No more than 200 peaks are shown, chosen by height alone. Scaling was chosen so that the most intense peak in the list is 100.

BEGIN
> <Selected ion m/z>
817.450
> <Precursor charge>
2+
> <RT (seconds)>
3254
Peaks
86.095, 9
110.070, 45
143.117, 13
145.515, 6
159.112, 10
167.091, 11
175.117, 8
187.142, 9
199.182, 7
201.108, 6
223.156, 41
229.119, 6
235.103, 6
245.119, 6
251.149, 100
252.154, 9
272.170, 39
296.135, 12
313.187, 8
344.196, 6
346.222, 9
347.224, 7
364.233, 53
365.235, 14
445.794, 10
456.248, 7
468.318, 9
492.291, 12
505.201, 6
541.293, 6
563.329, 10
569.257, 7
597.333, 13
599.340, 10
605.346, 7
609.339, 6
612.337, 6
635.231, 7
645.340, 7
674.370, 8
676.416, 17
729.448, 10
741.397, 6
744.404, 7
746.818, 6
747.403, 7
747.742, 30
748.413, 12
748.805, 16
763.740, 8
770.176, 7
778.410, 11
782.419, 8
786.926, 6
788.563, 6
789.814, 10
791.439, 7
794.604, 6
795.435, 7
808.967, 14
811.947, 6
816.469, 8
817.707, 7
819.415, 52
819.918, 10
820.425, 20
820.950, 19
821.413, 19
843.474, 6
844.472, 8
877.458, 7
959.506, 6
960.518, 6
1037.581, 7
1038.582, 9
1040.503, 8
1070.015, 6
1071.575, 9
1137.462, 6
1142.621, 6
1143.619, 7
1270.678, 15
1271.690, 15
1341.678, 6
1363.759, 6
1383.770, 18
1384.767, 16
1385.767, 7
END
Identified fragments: b2+ at 251.149; b3+ at 364.233; imm(H) at 110.070; a2+ at 223.156; y2+ at 272.170; y13+ at 1383.770; b7+ at 676.416; y13+ 13C at 1384.767; y12+ 13C at 1271.690; y12+ at 1270.678; b3+ 13C at 365.235; y5+ at 597.333; b5+ at 492.291; b6+ at 563.329; b3-H2O+ at 346.222; b2+ 13C at 252.154; imm(L/I) at 86.095; y9+ at 1071.575; IGAA internal at 313.187; y1+ at 175.117; y6+ at 744.404; y13+ 13C2 at 1385.767; b8+ at 791.439; b10+ at 1037.581; y10+ 13C at 1143.619; y7+ at 843.474; ID internal at 229.119; VFP internal at 344.196; y10+ at 1142.621
Proposed peptides:
* HLIGAAIDVFPVEPR [secure, 99%]
Calculated mass: 1632.8988 Da | Intensity explained: 48% | Cleavages seen: 10 of 14 | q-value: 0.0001 | From protein: D-3-phosphoglycerate dehydrogenase (serA, A0A7L9GJQ3) | Location: 257-271 | Order not shown by the fragments: H1-L2, G4-A5, P11-E13

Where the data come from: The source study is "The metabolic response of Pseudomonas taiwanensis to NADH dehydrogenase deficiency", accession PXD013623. Sample: Pseudomonas taiwanensis. The study tests whether the three respiratory-chain NADH dehydrogenases of the obligate aerobe Pseudomonas taiwanensis are essential, and how knocking out their genes affects physiology and metabolism. Proteomes of wild type and knockout strains were sampled at early, mid and late exponential growth. Experimental condition: strain: VLB120; material: cells. Digestion: trypsin. The mass spectrometer used for acquisition was 6550 iFunnel Q-TOF LC/MS.